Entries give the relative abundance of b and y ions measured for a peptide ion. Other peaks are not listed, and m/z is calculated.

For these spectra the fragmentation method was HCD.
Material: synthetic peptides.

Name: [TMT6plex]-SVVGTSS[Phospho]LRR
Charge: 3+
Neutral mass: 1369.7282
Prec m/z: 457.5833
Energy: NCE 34
Mass | intensity | annotation
166.114 | 9 | y2 2+
175.119 | 51 | y1
222.656 | 23 | y3 2+
317.202 | 12 | b1
331.220 | 3 | y2
416.271 | 100 | b2
515.339 | 33 | b3
572.361 | 49 | b4
673.408 | 9 | b5

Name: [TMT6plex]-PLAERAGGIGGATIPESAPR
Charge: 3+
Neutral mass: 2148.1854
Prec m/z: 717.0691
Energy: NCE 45
Mass | intensity | annotation
172.108 | 6 | y3 2+
175.119 | 68 | y1
272.172 | 51 | y2
327.223 | 5 | b1
328.672 | 5 | y6 2+
343.209 | 18 | y3
398.748 | 8 | b5 2+
430.241 | 100 | y4
440.307 | 40 | b2
491.288 | 11 | b8 2+
511.344 | 42 | b3
547.830 | 3 | b9 2+
559.283 | 17 | y5
576.340 | 9 | b10 2+
604.851 | 31 | b11 2+
640.387 | 66 | b4
656.336 | 100 | y6
690.893 | 45 | b13 2+
747.435 | 11 | b14 2+
755.410 | 12 | y16 2+
769.420 | 17 | y7
796.488 | 5 | b5
855.450 | 5 | y18 2+
860.483 | 3 | b16 2+
870.468 | 15 | y8
911.992 | 3 | y19 2+
939.518 | 3 | b18 2+
941.505 | 9 | y9
988.044 | 8 | b19 2+
998.527 | 14 | y10
1055.548 | 40 | y11
1168.632 | 8 | y12
1225.654 | 11 | y13
1279.732 | 5 | b12
1282.675 | 20 | y14
1380.780 | 9 | b13
1493.864 | 5 | b14

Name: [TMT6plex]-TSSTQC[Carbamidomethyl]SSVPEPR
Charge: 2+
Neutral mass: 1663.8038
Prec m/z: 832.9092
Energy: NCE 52
Mass | intensity | annotation
175.119 | 70 | y1
272.172 | 100 | y2
331.218 | 20 | b1
418.250 | 15 | b2
498.267 | 13 | y4
505.282 | 19 | b3
606.330 | 17 | b4
734.388 | 15 | b5
894.419 | 4 | b6
981.451 | 3 | b7

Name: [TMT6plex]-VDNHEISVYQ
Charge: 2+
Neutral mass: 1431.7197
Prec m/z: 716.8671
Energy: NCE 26
Mass | intensity | annotation
147.076 | 25 | y1
310.140 | 57 | y2
329.239 | 3 | b1
409.208 | 3 | y3
412.709 | 71 | b5 2+
444.266 | 9 | b2
469.251 | 77 | b6 2+
496.240 | 6 | y4
512.767 | 100 | b7 2+
558.308 | 5 | b3
562.301 | 31 | b8 2+
609.324 | 4 | y5
643.833 | 45 | b9 2+
695.367 | 21 | b4
824.410 | 27 | b5
937.494 | 35 | b6
1024.526 | 19 | b7
1123.594 | 32 | b8
1286.658 | 10 | b9

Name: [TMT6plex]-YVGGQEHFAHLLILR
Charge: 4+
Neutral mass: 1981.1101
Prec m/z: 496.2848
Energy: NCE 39
Mass | intensity | annotation
175.119 | 75 | y1
288.203 | 24 | y2
382.761 | 8 | y6 2+
393.234 | 61 | b1
401.287 | 83 | y3
491.813 | 8 | y8 2+
492.302 | 27 | b2
500.756 | 90 | b7 2+
514.371 | 100 | y4
549.323 | 31 | b3
574.290 | 51 | b8 2+
606.345 | 32 | b4
609.809 | 52 | b9 2+
627.455 | 35 | y5
678.338 | 15 | b10 2+
734.403 | 20 | b5
745.915 | 7 | y13 2+
764.514 | 13 | y6
863.446 | 42 | b6
982.620 | 15 | y8
1000.505 | 10 | b7